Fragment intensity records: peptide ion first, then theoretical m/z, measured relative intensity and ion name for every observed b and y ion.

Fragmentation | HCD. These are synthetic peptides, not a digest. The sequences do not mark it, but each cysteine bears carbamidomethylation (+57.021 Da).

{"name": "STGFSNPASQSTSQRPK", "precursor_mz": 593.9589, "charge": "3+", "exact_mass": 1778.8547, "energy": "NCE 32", "x": [147.113, 189.087, 244.166, 246.108, 308.182, 358.706, 393.177, 400.267, 402.222, 466.251, 480.209, 509.767, 528.325, 545.286, 593.812, 615.357, 650.834, 691.305, 694.350, 716.405, 762.342, 767.884, 796.395, 803.437, 846.919, 931.496, 1018.528, 1089.565, 1186.617, 1300.660, 1387.692], "y": [6, 318, 75, 60, 5, 10, 23, 47, 18, 16, 8, 85, 29, 41, 999, 108, 223, 6, 455, 119, 8, 152, 740, 250, 20, 109, 228, 62, 180, 10, 9], "ion": ["y1", "b2", "y2", "b3", "y5²⁺", "y6²⁺", "b4", "y3", "y7²⁺", "y8²⁺", "b5", "y9²⁺", "y4", "y10²⁺", "y11²⁺", "y5", "y12²⁺", "b7", "y13²⁺", "y6", "b8", "y14²⁺", "y15²⁺", "y7", "y16²⁺", "y8", "y9", "y10", "y11", "y12", "y13"]}

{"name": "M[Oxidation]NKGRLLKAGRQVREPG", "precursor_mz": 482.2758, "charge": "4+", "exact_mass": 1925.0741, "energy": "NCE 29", "x": [173.092, 262.086, 302.155, 366.544, 414.580, 415.239, 479.287, 485.265, 512.974, 549.312, 555.673, 593.687, 605.854, 662.396, 685.363], "y": [310, 69, 71, 39, 64, 43, 111, 283, 999, 289, 728, 591, 90, 119, 43], "ion": ["y2", "b2", "b5²⁺", "y10³⁺", "b11³⁺", "b7²⁺", "b8²⁺", "y9²⁺", "y14³⁺", "y10²⁺", "y15³⁺", "y16³⁺", "y11²⁺", "y12²⁺", "y6"]}

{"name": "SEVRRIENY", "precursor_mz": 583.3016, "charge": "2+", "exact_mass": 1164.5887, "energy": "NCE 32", "x": [182.081, 217.082, 296.124, 314.680, 371.222, 435.743, 472.251, 475.264, 492.765, 539.786, 628.353, 694.352], "y": [118, 157, 82, 55, 20, 251, 25, 999, 139, 19, 19, 58], "ion": ["y1", "b2", "y2", "b5²⁺", "b6²⁺", "b7²⁺", "b4", "y7²⁺", "b8²⁺", "y8²⁺", "b5", "y5"]}

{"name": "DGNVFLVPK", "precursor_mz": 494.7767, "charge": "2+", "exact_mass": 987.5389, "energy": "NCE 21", "x": [147.113, 173.056, 244.166, 287.099, 302.197, 343.234, 351.731, 386.167, 408.753, 437.263, 456.318, 533.235, 603.386, 646.320, 702.455, 745.388, 816.498, 842.441, 873.519], "y": [39, 83, 999, 382, 2, 218, 8, 172, 70, 14, 175, 43, 740, 101, 253, 116, 67, 8, 5], "ion": ["y1", "b2", "y2", "b3", "y5²⁺", "y3", "y6²⁺", "b4", "y7²⁺", "y8²⁺", "y4", "b5", "y5", "b6", "y6", "b7", "y7", "b8", "y8"]}

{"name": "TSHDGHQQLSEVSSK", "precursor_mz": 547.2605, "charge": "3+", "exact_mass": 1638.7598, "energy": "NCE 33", "x": [147.113, 161.092, 189.087, 234.145, 318.130, 321.177, 326.146, 375.206, 382.160, 420.245, 439.235, 441.173, 446.189, 498.194, 502.731, 546.247, 549.288, 571.794, 600.304, 610.768, 635.253, 636.320, 657.818, 660.302, 703.818, 726.347, 749.404, 763.312, 769.863, 877.463, 891.370, 1004.454, 1005.521, 1199.601, 1220.529], "y": [391, 433, 266, 427, 162, 605, 151, 36, 512, 400, 23, 155, 933, 75, 316, 204, 223, 118, 198, 293, 411, 999, 533, 94, 47, 672, 691, 168, 122, 316, 74, 32, 97, 29, 31], "ion": ["y1", "y3²⁺", "b2", "y2", "b6²⁺", "y3", "b3", "y7²⁺", "b7²⁺", "y4", "y8²⁺", "b4", "b8²⁺", "b5", "b9²⁺", "b10²⁺", "y5", "y10²⁺", "y11²⁺", "b11²⁺", "b6", "y6", "y12²⁺", "b12²⁺", "b13²⁺", "y13²⁺", "y7", "b7", "y14²⁺", "y8", "b8", "b9", "y9", "y11", "b11"]}